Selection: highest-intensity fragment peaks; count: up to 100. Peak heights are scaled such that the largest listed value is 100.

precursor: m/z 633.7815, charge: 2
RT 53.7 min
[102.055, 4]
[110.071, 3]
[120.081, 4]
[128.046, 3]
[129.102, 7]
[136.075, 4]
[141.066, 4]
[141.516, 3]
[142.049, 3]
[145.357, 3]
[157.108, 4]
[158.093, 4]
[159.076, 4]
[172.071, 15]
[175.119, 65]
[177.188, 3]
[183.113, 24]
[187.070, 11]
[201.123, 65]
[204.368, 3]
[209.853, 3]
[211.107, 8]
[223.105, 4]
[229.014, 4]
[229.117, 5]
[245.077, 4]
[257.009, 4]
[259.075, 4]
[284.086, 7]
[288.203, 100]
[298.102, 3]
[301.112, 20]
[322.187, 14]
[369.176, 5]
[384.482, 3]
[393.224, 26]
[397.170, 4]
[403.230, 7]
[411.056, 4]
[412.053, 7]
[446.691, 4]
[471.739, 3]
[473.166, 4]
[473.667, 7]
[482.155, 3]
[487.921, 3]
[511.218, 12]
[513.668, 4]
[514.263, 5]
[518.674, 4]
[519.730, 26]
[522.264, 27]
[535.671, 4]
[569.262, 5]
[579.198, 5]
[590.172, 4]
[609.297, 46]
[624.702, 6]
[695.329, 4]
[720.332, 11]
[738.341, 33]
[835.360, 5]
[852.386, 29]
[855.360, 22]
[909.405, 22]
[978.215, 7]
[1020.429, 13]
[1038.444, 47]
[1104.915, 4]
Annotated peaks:
102.055: a1
120.081: imm. F
157.108: y1-H2O
158.093: y1-NH3
159.076: int(Q[Deamidated]G-CO)
172.071: int(GN)
175.119: y1
187.070: int(Q[Deamidated]G)
201.123: a2
211.107: b2-H2O
229.117: b2
301.112: int(Q[Deamidated]GN)
322.187: y2
393.224: y3
397.170: b4-H2O
446.691: y8-NH3^2+
511.218: b5-H2O
519.730: y9^2+
522.264: y4
569.262: y10^2+
609.297: y5
720.332: y6-H2O
738.341: y6
835.360: y7-NH3
852.386: y7
909.405: y8
1020.429: y9-H2O
1038.444: y9
Peptide call: EVQ[Deamidated]GNESEAFR (almost certain)
Mods: deamidation on Q3
Formula: C52H79N15O22
Theoretical neutral mass: 1265.5524 Da
Mass error: -3.1 ppm
Share of listed intensity explained: 63%
Bonds covered: 10 of 10
Protein match: Villin-1 (VIL1, P09327)
Species: Homo sapiens
Precursor neutral mass: 1265.548 Da
Order not fixed by the main ion series: none

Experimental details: Organism: Homo sapiens. The sample: material: colorectal tissue, microdissected cells (FFPE); clinical group: adenoma. The proteins underwent trypsin digestion. The fragmentation method was HCD.